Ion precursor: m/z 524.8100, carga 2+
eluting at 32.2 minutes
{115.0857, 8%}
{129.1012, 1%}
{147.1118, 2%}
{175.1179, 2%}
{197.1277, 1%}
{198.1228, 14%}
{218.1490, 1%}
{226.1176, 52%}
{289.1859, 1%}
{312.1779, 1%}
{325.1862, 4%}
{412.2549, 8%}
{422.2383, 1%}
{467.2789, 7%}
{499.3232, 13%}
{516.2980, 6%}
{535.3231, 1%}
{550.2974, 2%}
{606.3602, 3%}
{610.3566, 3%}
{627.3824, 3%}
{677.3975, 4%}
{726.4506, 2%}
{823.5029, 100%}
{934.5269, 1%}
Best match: PQPVQPLAAK - firm
Calculated mass: 1047.6077 Da
Precursor mass error: -2.1 ppm
Explained intensity: 91%
Cleavages seen: 7 of 9
Neutral mass: 1047.605 Da
Stretches of unproven order: P1-Q2, P6-L7
Assignments: y1 = 147.1118 | y2 = 218.1490 | y3 = 289.1859 | y5 = 499.3232 | y6 = 627.3824 | y7 = 726.4506 | y8 = 823.5029 | y8^2 = 412.2549 | b2 = 226.1176 | b4 = 422.2383 | b5 = 550.2974 | y1-H2O = 129.1012 | y6-NH3 = 610.3566 | y9-NH3 = 934.5269 | a2 = 198.1228 | precursor-NH3^2 = 516.2980 | internal-PV = 197.1277 | internal-QPV = 325.1862 | internal-PVQPL = 535.3231 | internal-PVQPLA = 606.3602

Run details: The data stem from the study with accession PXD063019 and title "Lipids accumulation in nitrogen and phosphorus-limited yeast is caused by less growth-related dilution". The study covers Yarrowia lipolytica and Rhodotorula toruloides. The sample: strain: IFO0880; material: cells; method: label-free data-dependent acquisition, Orbitrap Fusion Lumos. Digested with trypsin. The peptide ions were fragmented by HCD.